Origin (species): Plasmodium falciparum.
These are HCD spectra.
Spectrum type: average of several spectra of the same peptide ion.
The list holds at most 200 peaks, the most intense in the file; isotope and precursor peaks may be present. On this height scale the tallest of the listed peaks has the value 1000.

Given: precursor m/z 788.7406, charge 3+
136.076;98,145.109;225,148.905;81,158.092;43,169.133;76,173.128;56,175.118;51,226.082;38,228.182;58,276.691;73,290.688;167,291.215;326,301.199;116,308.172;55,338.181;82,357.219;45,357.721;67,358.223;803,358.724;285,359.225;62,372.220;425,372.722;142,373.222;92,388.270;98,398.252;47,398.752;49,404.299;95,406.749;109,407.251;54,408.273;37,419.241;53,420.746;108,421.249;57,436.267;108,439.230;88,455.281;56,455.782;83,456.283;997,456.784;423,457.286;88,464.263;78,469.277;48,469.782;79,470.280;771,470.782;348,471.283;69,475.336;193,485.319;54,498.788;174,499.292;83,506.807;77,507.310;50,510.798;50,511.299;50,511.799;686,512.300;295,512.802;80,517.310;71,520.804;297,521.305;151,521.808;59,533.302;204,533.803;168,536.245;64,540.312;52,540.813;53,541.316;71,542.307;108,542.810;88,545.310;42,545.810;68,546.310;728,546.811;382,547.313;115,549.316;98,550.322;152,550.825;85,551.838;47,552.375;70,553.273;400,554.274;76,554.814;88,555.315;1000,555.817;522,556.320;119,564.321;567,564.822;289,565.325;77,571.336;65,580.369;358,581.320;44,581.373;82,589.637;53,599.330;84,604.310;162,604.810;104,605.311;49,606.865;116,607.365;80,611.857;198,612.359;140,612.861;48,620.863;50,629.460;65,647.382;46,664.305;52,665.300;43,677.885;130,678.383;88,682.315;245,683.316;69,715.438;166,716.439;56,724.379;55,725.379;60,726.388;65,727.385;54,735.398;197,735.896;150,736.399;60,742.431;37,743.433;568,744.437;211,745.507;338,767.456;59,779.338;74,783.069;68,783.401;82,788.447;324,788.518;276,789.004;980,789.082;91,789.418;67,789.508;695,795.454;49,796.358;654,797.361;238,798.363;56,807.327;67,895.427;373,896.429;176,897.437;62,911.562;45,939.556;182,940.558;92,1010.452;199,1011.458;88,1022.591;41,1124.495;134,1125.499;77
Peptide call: (+144.10)-YK(+144.10)YPVTSINDVNENTYR (confident)
PTMs: an iTRAQ 4-plex tag on the N-terminus and an iTRAQ 4-plex tag on K2 | Residues whose order the peaks leave open: none
Fragment annotation: 136.08 Y immonium, 145.11 whole tag, 158.09 y1-NH3+, 175.12 y1+, 290.69 b2++, 308.17 b1+, 338.18 y2+, 372.22 b3++, 372.72 b3++ 13C, 373.22 b3++ 13C2, 408.27 K(+144.10)Y-CO internal, 420.75 b4++, 421.25 b4++ 13C, 436.27 K(+144.10)Y internal, 439.23 y3+, 470.28 b5++, 470.78 b5++ 13C, 471.28 b5++ 13C2, 511.80 b6-H2O++, 512.30 b6-H2O++ 13C, 512.80 b6-H2O++ 13C2, 520.80 b6++, 521.31 b6++ 13C, 521.81 b6++ 13C2, 536.25 y4-NH3+, 552.38 a2+, 553.27 y4+, 554.27 y4+ 13C, 555.32 b7-H2O++, 555.82 b7-H2O++ 13C, 556.32 b7-H2O++ 13C2, 564.32 b7++, 564.82 b7++ 13C, 565.33 b7++ 13C2, 580.37 b2+, 581.37 b2+ 13C, 611.86 b8-H2O++, 612.36 b8-H2O++ 13C, 612.86 b8-H2O++ 13C2, 620.86 b8++, 664.31 y5-H2O+, 665.30 y5-H2O+ 13C, 677.89 b9++, 678.38 b9++ 13C, 682.32 y5+, 683.32 y5+ 13C, 715.44 a3+, 716.44 a3+ 13C, 735.40 b10++, 735.90 b10++ 13C, 736.40 b10++ 13C2, 743.43 b3+, 744.44 b3+ 13C, 779.34 y6-NH3+, 783.07 parent-NH3+++, 783.40 parent-NH3+++ 13C, 796.36 y6+, 797.36 y6+ 13C, 798.36 y6+ 13C2, 895.43 y7+, 896.43 y7+ 13C, 897.44 y7+ 13C2, 911.56 a5+, 939.56 b5+, 940.56 b5+ 13C, 1010.45 y8+, 1011.46 y8+ 13C, 1022.59 b6-H2O+, 1124.50 y9+, 1125.50 y9+ 13C